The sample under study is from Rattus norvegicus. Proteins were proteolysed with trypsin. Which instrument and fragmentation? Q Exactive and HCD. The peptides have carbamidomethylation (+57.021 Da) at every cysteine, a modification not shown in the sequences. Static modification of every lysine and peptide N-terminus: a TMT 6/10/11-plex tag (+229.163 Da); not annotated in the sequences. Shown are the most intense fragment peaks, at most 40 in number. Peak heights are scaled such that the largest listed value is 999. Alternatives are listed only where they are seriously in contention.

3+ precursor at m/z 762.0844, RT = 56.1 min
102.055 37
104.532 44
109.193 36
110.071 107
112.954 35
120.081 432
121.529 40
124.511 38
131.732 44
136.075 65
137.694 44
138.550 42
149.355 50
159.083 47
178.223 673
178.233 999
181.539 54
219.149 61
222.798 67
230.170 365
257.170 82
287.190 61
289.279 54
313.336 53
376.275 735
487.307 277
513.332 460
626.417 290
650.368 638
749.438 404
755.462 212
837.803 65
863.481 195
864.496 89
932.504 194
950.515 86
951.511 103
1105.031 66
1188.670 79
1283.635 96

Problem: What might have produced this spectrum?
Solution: GVTYVNSFGEFVELHK [near certain, 99%]

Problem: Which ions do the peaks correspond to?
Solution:
imm E 102.055
imm H 110.071
imm F 120.081
imm Y 136.075
cleaved tag 230.170
y2++ 257.170
b1 287.190
y1 376.275
b3 487.307
y2 513.332
y3 626.417
b4 650.368
b5 749.438
y4 755.462
b6 863.481
b7-H2O 932.504
b7 950.515
b7 isotope 951.511
b10 1283.635

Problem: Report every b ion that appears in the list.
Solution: b1, b3, b4, b5, b6, b7 and b10.

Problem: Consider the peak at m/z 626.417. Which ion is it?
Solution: m/z 626.417 represents y3, namely the last 3 residues (LHK), charge 1+.

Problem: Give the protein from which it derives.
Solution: thioredoxin-disulfide reductase (NADPH) (Txnrd3, A0A0G2K0G3), residues 124 to 139; it is shared, with other genes numbering 1.